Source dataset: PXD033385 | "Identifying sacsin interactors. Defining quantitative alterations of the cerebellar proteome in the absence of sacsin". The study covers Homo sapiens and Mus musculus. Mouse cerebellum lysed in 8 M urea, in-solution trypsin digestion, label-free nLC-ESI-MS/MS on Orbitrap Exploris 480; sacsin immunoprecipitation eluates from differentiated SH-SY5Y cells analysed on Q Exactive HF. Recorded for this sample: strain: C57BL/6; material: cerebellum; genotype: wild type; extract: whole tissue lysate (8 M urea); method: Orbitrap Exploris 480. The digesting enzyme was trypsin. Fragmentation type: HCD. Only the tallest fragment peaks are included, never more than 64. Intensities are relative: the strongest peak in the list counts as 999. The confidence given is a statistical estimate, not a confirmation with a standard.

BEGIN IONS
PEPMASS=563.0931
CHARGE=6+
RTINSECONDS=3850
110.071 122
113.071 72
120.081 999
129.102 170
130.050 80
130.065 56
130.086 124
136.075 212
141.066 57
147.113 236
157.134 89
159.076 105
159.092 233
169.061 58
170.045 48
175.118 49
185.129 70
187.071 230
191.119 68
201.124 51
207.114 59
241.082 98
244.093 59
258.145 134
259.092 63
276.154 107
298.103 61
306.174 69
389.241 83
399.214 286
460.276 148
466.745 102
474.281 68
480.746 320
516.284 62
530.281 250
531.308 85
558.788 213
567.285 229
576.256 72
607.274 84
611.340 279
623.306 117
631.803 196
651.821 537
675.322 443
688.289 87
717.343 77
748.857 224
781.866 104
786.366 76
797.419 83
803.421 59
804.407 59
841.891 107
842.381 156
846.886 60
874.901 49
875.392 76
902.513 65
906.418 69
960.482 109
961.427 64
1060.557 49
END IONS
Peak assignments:
immonium H	110.071
immonium F	120.081
y1-18	129.102
y1-17	130.086
immonium Y	136.075
y1	147.113
internal-AL-28	157.134
internal-GE-28	159.076
immonium W	159.092
internal-GE-18	169.061
internal-AL	185.129
internal-GE	187.071
internal-EE-18	241.082
internal-GEG	244.093
y2-18	258.145
internal-EE	259.092
y2	276.154
b5^2	306.174
y3	389.241
b6^2	399.214
y4	460.276
b4	474.281
b7^2	480.746
b8^2	530.281
y5	531.308
b9^2	558.788
y10^2	567.285
b5	611.340
b10^2	623.306
y11^2	631.803
b11^2	651.821
y12^2	675.322
b12^2	717.343
y13^2	748.857
b13^2	781.866
b6	797.419
y15^2	841.891
b15^2	874.901
y8	906.418
b7	960.482
Leading candidate: RAFVHWYVGEGMEEGEFSEAREDMAALEK (0.99)
Monoisotopic mass: 3372.5180 Da
Precursor mass error: -0.9 ppm
Explained intensity: 81%
Bond coverage: 22 of 28
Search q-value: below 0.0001
Neutral mass: 3372.515 Da
Stretches of unproven order: R1-V4, A20-R21, E22-M24